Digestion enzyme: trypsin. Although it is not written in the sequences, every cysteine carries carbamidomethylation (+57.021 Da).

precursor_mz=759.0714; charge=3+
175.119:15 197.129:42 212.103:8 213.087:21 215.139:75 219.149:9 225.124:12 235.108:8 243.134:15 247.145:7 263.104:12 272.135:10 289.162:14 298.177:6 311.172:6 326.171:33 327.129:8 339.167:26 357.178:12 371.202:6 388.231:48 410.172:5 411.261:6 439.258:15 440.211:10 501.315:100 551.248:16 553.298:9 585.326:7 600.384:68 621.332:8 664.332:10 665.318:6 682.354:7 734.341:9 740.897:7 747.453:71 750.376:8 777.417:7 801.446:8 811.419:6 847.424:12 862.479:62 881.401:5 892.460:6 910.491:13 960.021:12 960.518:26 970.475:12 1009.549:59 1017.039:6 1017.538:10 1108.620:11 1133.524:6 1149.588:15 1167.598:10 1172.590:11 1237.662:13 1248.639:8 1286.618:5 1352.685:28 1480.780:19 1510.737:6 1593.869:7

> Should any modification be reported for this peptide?
Modifications to report: none.

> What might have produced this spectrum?
EINPDIIKDEVFDFVIVNR
Certainty: confident, 99%

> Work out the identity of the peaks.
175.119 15 y1
197.129 42 ?
212.103 8 int. NP
213.087 21 int. PD
215.139 75 a2
219.149 9 int. VF-CO
225.124 12 b2-H2O
235.108 8 int. FD-CO
243.134 15 b2
247.145 7 int. VF
263.104 12 int. FD
272.135 10 y2-NH3
289.162 14 y2
298.177 6 ?
311.172 6 ?
326.171 33 int. PDI
327.129 8 int. NPD
339.167 26 b3-H2O
357.178 12 b3
371.202 6 y3-NH3
388.231 48 y3
410.172 5 int. FDF
411.261 6 ?
439.258 15 int. PDII
440.211 10 ?
501.315 100 y4
551.248 16 b5-H2O
553.298 9 ?
585.326 7 ?
600.384 68 y5
621.332 8 ?
664.332 10 b6-H2O
665.318 6 b6-NH3
682.354 7 ?
734.341 9 ?
740.897 7 y12^2
747.453 71 y6
750.376 8 ?
777.417 7 b7-H2O
801.446 8 ?
811.419 6 ?
847.424 12 ?
862.479 62 y7
881.401 5 ?
892.460 6 ?
910.491 13 ?
960.021 12 y16^2
960.518 26 y16^2 13C
970.475 12 ?
1009.549 59 y8
1017.039 6 y17^2
1017.538 10 y17^2 13C
1108.620 11 y9
1133.524 6 ?
1149.588 15 b10-H2O
1167.598 10 b10
1172.590 11 ?
1237.662 13 y10
1248.639 8 b11-H2O
1286.618 5 ?
1352.685 28 y11
1480.780 19 y12
1510.737 6 b13-H2O
1593.869 7 y13

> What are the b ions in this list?
b2, b3 and b10.